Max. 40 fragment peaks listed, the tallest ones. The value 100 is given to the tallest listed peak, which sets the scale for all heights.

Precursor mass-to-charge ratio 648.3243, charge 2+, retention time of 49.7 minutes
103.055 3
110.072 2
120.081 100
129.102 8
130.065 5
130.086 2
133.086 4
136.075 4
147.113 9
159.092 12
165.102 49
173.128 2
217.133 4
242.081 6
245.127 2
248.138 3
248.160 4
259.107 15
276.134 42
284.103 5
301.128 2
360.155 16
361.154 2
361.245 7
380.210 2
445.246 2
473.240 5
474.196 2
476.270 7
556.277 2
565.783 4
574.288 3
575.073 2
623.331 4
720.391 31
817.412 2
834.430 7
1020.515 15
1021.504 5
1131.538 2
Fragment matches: imm(F) (120.08), y1-18 (129.10), y1-17 (130.09), y1 (147.11), imm(W) (159.09), PF-28 internal (217.13), PF internal (245.13), a2 (248.14), y2 (248.16), b2-17 (259.11), b2 (276.13), WN internal (301.13), PFD internal (360.16), y3 (361.25), PFDL internal (473.24), NPFD internal (474.20), y4 (476.27), y9-18^2 (565.78), PFDLT internal (574.29), y5 (623.33), y6 (720.39), y7-17 (817.41), y7 (834.43), y8 (1020.52)
Sequence: FQWNPFDLTK, confident, 99%
Mods: none; Calculated mass: 1294.6346 Da; Error: -0.4 ppm; Matched intensity: 76%; Backbone bonds with an ion: 8 of 9; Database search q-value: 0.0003; Stretches of unproven order: F1-Q2

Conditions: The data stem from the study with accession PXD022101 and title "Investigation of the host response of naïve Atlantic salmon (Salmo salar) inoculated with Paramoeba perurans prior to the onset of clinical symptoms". The sample is from Salmo salar. Digestion was done with trypsin. Spectra were recorded on Q Exactive using HCD fragmentation.